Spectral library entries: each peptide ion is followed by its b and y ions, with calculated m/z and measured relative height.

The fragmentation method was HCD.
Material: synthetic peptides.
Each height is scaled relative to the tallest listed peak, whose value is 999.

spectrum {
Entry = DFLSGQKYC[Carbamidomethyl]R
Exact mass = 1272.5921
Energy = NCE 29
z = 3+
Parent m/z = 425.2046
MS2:
449.714 | 999 [y7 2+]
506.256 | 711 [y8 2+]
498.213 | 472 [y3]
626.308 | 335 [y4]
406.198 | 277 [y6 2+]
263.103 | 242 [b2]
175.119 | 184 [y1]
811.388 | 170 [y6]
335.150 | 144 [y2]
898.420 | 106 [y7]
754.366 | 42 [y5]
313.658 | 36 [y4 2+]
579.790 | 31 [y9 2+]
}

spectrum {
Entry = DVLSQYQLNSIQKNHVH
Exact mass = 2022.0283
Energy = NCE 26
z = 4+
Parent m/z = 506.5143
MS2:
740.886 | 999 [y12 2+]
595.325 | 980 [y10 2+]
215.103 | 974 [b2]
156.077 | 727 [y1]
603.652 | 601 [y15 3+]
659.355 | 580 [y11 2+]
538.783 | 568 [y9 2+]
848.432 | 451 [y14 2+]
565.957 | 307 [y14 3+]
804.916 | 280 [y13 2+]
328.187 | 234 [b3]
481.762 | 191 [y8 2+]
536.946 | 172 [y13 3+]
762.401 | 154 [y6]
494.260 | 130 [y12 3+]
415.219 | 114 [b4]
543.277 | 87 [b5]
255.145 | 87 [y2]
634.342 | 77 [y5]
438.246 | 63 [y7 2+]
392.204 | 49 [y3]
706.341 | 48 [b6]
875.485 | 45 [y7]
381.704 | 33 [y6 2+]
317.675 | 29 [y5 2+]
834.399 | 28 [b7]
962.517 | 28 [y8]
1076.560 | 26 [y9]
359.525 | 19 [y9 3+]
1189.644 | 13 [y10]
}

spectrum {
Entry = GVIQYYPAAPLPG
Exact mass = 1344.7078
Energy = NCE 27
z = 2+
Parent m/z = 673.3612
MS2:
173.092 | 999 [y2]
622.356 | 221 [y7]
963.493 | 152 [b9]
724.366 | 130 [b6]
1173.630 | 105 [b11]
383.229 | 103 [y4]
561.303 | 69 [b5]
785.419 | 68 [y8]
270.181 | 36 [b3]
454.266 | 35 [y5]
892.456 | 30 [b8]
286.176 | 19 [y3]
1060.546 | 16 [b10]
398.240 | 16 [b4]
157.097 | 13 [b2]
948.483 | 13 [y9]
}

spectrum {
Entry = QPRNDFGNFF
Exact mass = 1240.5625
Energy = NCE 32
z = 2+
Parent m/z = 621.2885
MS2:
929.422 | 999 [b8]
166.086 | 911 [y1]
313.155 | 586 [y2]
815.379 | 329 [b7]
611.290 | 259 [b5]
306.148 | 129 [b5 2+]
758.358 | 121 [b6]
1076.491 | 113 [b9]
538.749 | 92 [b9 2+]
}

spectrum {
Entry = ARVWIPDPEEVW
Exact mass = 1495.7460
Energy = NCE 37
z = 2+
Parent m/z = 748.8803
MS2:
838.457 | 999 [b7]
626.377 | 443 [b5]
1193.595 | 341 [b10]
205.097 | 251 [y1]
1064.552 | 173 [b9]
513.293 | 160 [b4]
304.166 | 94 [y2]
468.259 | 33 [b8 2+]
228.146 | 32 [b2]
327.214 | 31 [b3]
1292.663 | 28 [b11]
659.304 | 24 [y5]
935.510 | 12 [b8]
723.430 | 10 [b6]
871.383 | 10 [y7]
597.301 | 7 [b10 2+]
362.219 | 6 [b6 2+]
419.732 | 5 [b7 2+]
}

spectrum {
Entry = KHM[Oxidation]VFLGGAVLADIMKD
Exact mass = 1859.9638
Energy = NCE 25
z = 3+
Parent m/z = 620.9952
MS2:
620.847 | 999 [b12 2+]
528.787 | 248 [b10 2+]
479.252 | 226 [b9 2+]
692.328 | 217 [y6]
805.412 | 210 [y7]
585.329 | 150 [b11 2+]
134.045 | 123 [y1]
957.497 | 70 [b9]
678.361 | 58 [b13 2+]
262.140 | 53 [y2]
904.481 | 49 [y8]
734.903 | 48 [b14 2+]
800.423 | 48 [b15 2+]
443.734 | 39 [b8 2+]
1056.566 | 38 [b10]
403.210 | 35 [y7 2+]
1089.561 | 34 [y11]
386.712 | 34 [b6 2+]
452.744 | 33 [y8 2+]
506.264 | 30 [y4]
415.223 | 25 [b7 2+]
330.170 | 25 [b5 2+]
393.180 | 20 [y3]
886.460 | 20 [b8]
488.263 | 13 [y9 2+]
}

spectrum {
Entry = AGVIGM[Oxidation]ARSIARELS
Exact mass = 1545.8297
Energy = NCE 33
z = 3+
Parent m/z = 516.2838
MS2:
660.359 | 999 [y12 2+]
603.817 | 966 [y11 2+]
228.134 | 193 [b3]
738.404 | 179 [y14 2+]
386.710 | 141 [b8 2+]
709.893 | 102 [y13 2+]
772.413 | 100 [b8]
575.306 | 52 [y10 2+]
575.315 | 52 [y5]
129.066 | 47 [b2]
501.788 | 40 [y9 2+]
775.431 | 20 [y7]
688.399 | 20 [y6]
106.050 | 18 [y1]
341.218 | 12 [b4]
600.338 | 12 [b12 2+]
219.134 | 10 [y2]
466.270 | 10 [y8 2+]
486.768 | 8 [b10 2+]
504.278 | 7 [y4]
430.226 | 3 [b9 2+]
398.240 | 3 [b5]
}